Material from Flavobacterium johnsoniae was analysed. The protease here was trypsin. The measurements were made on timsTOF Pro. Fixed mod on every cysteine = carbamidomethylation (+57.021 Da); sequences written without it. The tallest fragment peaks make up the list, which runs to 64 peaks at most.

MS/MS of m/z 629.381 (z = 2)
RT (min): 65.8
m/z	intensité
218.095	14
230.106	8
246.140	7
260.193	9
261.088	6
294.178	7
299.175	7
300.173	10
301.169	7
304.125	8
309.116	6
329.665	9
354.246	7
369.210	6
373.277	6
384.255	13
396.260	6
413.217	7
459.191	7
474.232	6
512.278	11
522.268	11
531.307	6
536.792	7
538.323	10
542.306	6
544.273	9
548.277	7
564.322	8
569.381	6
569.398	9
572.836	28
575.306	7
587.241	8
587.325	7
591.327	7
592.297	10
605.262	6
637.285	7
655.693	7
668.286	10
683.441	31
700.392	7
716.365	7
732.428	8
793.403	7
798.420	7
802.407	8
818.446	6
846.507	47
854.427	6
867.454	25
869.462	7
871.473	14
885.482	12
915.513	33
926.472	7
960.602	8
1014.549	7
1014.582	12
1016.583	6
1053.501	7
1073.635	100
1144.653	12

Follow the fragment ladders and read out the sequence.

Precursor neutral mass is 1256.747 Da (m/z 629.381, charge state 2+).

y ions: C-terminus first, starting mass water plus a proton (19.018):
y2 260.193: +241.175 = tentatively K + L/I, order unknown
y3 373.277: +113.084 = L/I
y5 569.398: +196.121 = tentatively P + V, order unknown
y6 683.441: +114.043 = N
y7 846.507: +163.066 = Y
y ion 1073.635: +227.128 = tentatively A + R, or L/I + N, or Q + V, order unknown
y ion 1144.653: +71.018 = A
Beyond the last y ion, up to the whole peptide (MH+): 113.10 = L/I

In the b series, reading runs from the N-terminus and begins at a proton (1.007):
b ion 299.175: +298.168 = a gap, left open
b ion 575.306: +276.131 = tentatively E + F, or L/I + Y, order unknown
b ion 885.482: +310.176 = a gap, left open
Gap from the last b ion to MH+ - H2O: 354.26 = a gap, left open

From b 299.175, y 1073.635 and the neutral mass: 114.05 = a mass that would fit N, or G + G
From b 299.175, y 846.507 and the neutral mass: 113.08 = L/I

Sequence with mass gaps: LA<114.05>LYN<196.121>L<241.175>. I and L are not distinguished.

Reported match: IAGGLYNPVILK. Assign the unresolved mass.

114.05: GG, 114.043 by calculation
196.121: PV, 196.121 by calculation
241.175: LK, 241.179 by calculation
Peptide mass: 1256.749 Da (calculated).

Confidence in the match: 99%
Peak assignments: y2 = 260.19 | b4 = 299.18 | y3 = 373.28 | int YNPV = 474.23 | y11-NH3 2+ = 564.32 | y5 = 569.40 | y11 2+ = 572.84 | b6 = 575.31 | y6 = 683.44 | y7 = 846.51 | b9-H2O = 867.45 | b9 = 885.48 | y10 = 1073.64 | y11 = 1144.65